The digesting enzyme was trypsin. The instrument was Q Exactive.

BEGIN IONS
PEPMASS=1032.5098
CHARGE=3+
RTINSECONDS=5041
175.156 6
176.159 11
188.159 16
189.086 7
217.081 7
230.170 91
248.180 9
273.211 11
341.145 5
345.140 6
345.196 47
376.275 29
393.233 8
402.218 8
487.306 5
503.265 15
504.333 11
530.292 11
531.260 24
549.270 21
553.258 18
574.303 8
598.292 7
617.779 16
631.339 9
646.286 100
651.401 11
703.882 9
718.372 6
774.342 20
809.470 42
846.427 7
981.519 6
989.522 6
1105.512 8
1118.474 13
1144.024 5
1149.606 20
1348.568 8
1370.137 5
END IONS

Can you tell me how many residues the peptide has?
24 residues.

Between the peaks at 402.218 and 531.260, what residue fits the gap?
The spacing comes out at 129.042. That corresponds to glutamate (E), residue mass 129.043.

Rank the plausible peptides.
(+229.16)-DGEDQTQDTELVETRPAGDGTFQK(+229.16) 0.99

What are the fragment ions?
189.086 DT-CO internal; 217.081 DT internal; 230.170 cleaved tag; 341.145 PAGD internal; 345.140 DQT internal; 345.196 b1; 376.275 y1; 402.218 b2; 487.306 y2-NH3; 503.265 a3; 504.333 y2; 531.260 b3; 646.286 b4; 651.401 y3; 703.882 y11++; 774.342 b5; 809.470 y5; 981.519 y7; 989.522 y16++; 1118.474 b8; 1144.024 b19++; 1149.606 y9; 1348.568 b10

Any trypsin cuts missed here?
None.